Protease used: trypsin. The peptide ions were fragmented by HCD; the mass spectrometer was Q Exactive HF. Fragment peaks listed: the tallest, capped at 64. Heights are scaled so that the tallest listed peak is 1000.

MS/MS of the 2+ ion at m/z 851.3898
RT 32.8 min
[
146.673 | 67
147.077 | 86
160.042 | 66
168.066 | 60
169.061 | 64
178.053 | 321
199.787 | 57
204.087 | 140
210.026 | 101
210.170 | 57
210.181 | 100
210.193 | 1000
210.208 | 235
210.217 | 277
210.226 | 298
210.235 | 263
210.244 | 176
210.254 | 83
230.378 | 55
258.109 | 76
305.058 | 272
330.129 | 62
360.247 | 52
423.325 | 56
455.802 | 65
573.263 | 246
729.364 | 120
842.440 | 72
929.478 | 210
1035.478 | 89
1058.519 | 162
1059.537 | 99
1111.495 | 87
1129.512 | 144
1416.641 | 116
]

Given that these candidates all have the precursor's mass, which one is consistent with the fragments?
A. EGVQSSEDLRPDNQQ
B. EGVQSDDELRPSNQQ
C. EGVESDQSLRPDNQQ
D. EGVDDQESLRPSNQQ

The answer is D. Ion types: b and y; matched: 2 for A, 6 for B, 2 for C and 8 for D.

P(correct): 99%
Assigned peaks:
y1 147.077
b2-H2O 169.061
y2-NH3 258.109
int VDD 330.129
y5 573.263
y6 729.364
y7 842.440
y8 929.478
y9 1058.519
b10-H2O 1111.495
b10 1129.512
y12 1416.641